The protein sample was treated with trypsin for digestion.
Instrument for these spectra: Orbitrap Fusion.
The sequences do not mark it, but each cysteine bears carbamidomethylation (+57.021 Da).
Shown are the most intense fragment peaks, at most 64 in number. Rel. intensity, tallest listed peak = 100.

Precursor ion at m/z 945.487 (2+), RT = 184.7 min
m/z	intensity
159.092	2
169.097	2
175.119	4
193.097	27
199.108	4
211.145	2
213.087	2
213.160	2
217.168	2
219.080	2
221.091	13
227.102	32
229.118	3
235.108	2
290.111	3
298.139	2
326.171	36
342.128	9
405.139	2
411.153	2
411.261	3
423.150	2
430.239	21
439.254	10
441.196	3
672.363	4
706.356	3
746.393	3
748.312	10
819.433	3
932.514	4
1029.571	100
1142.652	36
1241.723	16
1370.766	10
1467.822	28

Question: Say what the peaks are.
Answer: y1 +R (175.119) | y4 +GPT (430.239) | y6 +LE (672.363) | y7 +F (819.433) | y8 +L (932.514) | y9 +P (1029.571) | y10 +L (1142.652) | y11 +V (1241.723) | y12 +E (1370.766) | y13 +P (1467.822) | b2 +GY (221.091) | b4 +SD (423.150) | b7 +PEV (748.312) | b3-H2O (290.111) | b4-H2O (405.139) | a2 (193.097) | internal PT (199.108) | internal LP (211.145) | internal DP (213.087) | internal VL (213.160) | internal PE (227.102) | internal EV (229.118) | internal PEV (326.171) | internal DPE (342.128) | internal PEVL (439.254) | internal DPEV (441.196)

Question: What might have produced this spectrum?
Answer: GYSDPEVLPLFLEGPTR
P(correct): 99%
Not ruled out: none in contention

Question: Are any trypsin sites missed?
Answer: No, none.

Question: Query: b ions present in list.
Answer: b2, b4 and b7.